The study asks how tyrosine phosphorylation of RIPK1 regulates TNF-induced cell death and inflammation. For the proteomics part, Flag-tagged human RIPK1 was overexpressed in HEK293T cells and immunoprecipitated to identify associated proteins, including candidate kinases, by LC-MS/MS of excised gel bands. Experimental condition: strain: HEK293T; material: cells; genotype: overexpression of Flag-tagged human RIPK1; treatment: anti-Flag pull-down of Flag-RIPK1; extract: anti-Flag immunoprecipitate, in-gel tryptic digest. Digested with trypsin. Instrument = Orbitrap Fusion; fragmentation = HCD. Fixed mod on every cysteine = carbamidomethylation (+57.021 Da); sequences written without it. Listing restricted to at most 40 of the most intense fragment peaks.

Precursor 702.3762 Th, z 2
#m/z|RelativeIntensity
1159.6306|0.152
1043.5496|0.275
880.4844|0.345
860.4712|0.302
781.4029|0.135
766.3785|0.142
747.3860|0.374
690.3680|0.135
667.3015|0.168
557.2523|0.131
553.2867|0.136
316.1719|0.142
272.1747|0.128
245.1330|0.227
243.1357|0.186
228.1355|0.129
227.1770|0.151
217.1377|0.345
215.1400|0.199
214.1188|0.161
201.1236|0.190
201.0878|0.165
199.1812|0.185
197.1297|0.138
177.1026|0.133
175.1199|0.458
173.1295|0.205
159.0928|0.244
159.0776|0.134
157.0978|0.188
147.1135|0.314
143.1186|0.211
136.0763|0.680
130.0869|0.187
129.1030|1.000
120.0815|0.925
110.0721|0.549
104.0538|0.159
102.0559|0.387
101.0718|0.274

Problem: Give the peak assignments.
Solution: y1 +K 147.11 | y6 690.37 | y7 +G 747.39 | y8 +L 860.47 | y11 +AEV 1159.63 | b2 +ML 245.13 | b3 +A 316.17 | y1-H2O 129.10 | y1-NH3 130.09 | a2 217.14 | int. LGG 228.14 | immonium E 102.06 | immonium M 104.05

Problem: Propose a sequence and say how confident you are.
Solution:
1. MLAEVLGGINCVK (high, 99%)